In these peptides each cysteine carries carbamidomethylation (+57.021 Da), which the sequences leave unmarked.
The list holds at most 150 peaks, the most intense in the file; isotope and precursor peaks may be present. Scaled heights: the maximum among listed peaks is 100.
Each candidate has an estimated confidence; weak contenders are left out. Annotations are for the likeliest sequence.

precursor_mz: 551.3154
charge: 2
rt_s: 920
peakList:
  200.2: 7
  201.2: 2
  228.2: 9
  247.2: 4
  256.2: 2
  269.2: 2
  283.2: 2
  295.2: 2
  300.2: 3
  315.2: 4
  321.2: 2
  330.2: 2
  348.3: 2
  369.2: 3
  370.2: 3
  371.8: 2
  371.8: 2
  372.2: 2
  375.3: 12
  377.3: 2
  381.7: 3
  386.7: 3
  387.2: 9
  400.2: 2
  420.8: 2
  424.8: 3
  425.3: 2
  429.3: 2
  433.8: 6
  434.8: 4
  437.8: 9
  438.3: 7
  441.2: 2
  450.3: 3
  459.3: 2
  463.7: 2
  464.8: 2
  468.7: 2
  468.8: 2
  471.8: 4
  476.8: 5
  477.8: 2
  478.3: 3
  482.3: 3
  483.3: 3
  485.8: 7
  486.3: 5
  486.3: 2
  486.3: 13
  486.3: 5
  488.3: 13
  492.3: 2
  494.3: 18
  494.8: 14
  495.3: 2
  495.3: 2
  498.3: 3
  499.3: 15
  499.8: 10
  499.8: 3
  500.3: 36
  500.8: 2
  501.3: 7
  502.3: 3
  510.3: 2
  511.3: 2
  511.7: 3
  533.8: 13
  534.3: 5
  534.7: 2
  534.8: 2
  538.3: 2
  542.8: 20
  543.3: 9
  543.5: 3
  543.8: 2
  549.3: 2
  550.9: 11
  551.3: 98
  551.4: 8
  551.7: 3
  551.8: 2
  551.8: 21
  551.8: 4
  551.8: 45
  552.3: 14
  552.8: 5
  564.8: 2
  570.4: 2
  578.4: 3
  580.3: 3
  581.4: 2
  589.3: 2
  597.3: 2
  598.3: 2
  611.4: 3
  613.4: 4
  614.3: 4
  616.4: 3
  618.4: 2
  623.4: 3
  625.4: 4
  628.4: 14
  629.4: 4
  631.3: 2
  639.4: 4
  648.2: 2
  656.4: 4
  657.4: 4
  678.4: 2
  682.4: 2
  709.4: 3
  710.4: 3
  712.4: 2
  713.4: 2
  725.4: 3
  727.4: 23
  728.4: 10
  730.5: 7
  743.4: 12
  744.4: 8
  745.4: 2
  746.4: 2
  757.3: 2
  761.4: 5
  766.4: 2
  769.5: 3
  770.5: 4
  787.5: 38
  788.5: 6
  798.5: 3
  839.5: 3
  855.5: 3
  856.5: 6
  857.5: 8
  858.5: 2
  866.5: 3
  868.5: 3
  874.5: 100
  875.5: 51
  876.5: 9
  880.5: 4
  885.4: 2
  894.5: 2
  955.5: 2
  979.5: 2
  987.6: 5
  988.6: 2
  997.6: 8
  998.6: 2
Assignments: 247.2 -> y2; 375.3 -> y3; 488.3 -> y4; 616.4 -> y5; 730.5 -> y6; 787.5 -> y7; 874.5 -> y8; 437.8 -> y8²⁺; 987.6 -> y9; 494.3 -> y9²⁺; 228.2 -> b2; 315.2 -> b3; 372.2 -> b4; 486.3 -> b5; 727.4 -> b7; 855.5 -> b8; 712.4 -> y6-H2O; 769.5 -> y7-H2O; 770.5 -> y7-NH3; 856.5 -> y8-H2O; 857.5 -> y8-NH3; 597.3 -> b6-NH3; 709.4 -> b7-H2O; 710.4 -> b7-NH3; 200.2 -> a2; 728.4 -> b7+i; 788.5 -> y7+i; 858.5 -> y8-NH3+i; 875.5 -> y8+i; 988.6 -> y9+i
Peptide candidates:
#1 NLSGNKIKDL (likely)
#2 NLSGNKLKDI (long shot)
Mass alone cannot separate the I and L versions.
Measured neutral mass: 1100.616 Da

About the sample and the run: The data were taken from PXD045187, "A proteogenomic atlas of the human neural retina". Species sampled: Homo sapiens. Sample conditions: material: neural retina; clinical group: healthy (no visual impairment). Digestion: chymotrypsin. Acquired on timsTOF Pro 2. MS2 resolution: low (0.5 m/z tolerance).